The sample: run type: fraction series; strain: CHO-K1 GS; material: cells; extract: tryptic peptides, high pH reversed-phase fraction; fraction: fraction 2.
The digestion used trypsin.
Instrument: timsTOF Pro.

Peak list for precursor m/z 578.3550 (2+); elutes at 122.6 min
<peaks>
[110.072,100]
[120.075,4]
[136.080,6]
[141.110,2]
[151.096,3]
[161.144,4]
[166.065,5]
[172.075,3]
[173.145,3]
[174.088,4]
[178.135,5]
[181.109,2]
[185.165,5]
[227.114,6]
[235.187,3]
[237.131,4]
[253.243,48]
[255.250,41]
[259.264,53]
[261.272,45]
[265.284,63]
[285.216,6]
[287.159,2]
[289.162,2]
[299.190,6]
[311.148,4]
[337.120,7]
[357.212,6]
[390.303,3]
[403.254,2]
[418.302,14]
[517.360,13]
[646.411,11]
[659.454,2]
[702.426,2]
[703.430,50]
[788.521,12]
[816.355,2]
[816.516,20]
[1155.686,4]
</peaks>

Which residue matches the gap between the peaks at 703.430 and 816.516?
Delta = 113.086; match: leucine or isoleucine (L/I) (residue mass 113.084).

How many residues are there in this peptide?
Residue count: 8.

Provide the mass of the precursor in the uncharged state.
The m/z less the proton mass (1.00728), all multiplied by 2, is 1154.695 Da.

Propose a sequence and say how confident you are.
(+304.21)-LVEGILHA
Estimated probability: 0.99
Alternative assignments: none in contention

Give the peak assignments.
* 227.114 = y2
* 418.302 = b1
* 646.411 = b3
* 703.430 = b4
* 816.516 = b5
* 390.303 = a1
* 788.521 = a5
* 110.072 = imm. H

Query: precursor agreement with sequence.
Against the calculated m/z of 578.3565, the error is -2.6 ppm.

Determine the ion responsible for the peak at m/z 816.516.
Assignment for m/z 816.516: b5, i.e. the first 5 residues (LVEGI), charge 1+.

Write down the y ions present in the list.
y2.

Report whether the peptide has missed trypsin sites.
No missed sites.